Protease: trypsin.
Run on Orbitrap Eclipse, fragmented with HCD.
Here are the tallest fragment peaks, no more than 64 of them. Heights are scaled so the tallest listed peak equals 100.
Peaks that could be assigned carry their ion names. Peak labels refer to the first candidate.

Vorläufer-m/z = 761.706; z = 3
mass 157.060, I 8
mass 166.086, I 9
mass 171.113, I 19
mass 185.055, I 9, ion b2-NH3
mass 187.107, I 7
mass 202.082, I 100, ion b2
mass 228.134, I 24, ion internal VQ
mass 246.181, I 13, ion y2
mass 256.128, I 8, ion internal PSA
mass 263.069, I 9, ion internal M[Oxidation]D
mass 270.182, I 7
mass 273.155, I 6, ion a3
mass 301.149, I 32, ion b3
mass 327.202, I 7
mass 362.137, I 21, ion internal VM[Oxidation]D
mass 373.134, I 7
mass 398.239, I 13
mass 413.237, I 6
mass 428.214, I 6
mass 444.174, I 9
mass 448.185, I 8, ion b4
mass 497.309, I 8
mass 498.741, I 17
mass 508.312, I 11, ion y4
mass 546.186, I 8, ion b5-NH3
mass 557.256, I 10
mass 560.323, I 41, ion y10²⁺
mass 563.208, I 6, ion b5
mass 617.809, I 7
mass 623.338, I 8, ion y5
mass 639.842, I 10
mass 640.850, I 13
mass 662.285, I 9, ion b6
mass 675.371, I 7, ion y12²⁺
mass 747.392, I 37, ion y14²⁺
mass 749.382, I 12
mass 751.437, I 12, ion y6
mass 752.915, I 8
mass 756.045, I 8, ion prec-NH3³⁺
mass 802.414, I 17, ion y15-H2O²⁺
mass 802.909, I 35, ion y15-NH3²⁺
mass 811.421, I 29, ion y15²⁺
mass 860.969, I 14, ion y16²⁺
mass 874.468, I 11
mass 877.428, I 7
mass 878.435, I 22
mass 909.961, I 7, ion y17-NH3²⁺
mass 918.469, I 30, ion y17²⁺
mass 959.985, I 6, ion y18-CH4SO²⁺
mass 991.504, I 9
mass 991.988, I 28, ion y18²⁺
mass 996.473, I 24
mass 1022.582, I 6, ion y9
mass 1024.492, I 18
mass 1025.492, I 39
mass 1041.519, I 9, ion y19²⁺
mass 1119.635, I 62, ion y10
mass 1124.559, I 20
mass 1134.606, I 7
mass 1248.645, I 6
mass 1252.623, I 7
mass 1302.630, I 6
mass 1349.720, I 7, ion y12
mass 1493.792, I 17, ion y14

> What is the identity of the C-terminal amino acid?
Lysine, written K.

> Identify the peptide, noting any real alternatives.
SNVM[Oxidation]DVQGSTEPSAIKDYVVK
Confidence: very strong
Further peaks fit a co-eluting peptide: AVVQVFEGTSGIDAK (2+), giving b2 171.11, b3 270.18, b4 398.24, b5 497.31, y9 877.43, y10 1024.49